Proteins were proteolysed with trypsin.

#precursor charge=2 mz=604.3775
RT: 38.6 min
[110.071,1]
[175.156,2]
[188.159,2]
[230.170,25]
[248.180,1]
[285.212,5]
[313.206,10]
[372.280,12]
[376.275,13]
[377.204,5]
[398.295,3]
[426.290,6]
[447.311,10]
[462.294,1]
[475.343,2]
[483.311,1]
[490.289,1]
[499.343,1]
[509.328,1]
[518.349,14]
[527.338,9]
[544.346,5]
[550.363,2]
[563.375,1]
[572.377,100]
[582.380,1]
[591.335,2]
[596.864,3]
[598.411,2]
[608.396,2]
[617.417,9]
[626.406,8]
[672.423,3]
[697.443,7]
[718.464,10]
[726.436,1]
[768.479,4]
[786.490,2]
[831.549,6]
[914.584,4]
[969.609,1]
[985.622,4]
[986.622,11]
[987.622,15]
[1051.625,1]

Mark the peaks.
230.170 is tag ion, 376.275 is y1, 377.204 is b1, 426.290 is b2-CH4SO, 447.311 is y2, 462.294 is a2, 490.289 is b2, 518.349 is y3, 527.338 is b3-CH4SO, 572.377 is parent-CH4SO++, 591.335 is b3, 617.417 is y4, 626.406 is b4-CH4SO, 697.443 is b5-CH4SO, 718.464 is y5, 768.479 is b6-CH4SO, 831.549 is y6

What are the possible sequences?
[TMT6plex]-M[Oxidation]ITVAAK[TMT6plex] [0.90]; [TMT6plex]-M[Oxidation]LTVAAK[TMT6plex] [0.10]

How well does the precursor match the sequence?
Error -0.6 ppm vs. calculated m/z 604.3779.

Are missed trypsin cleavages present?
Missed sites: 0.

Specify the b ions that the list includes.
b1, b2 and b3.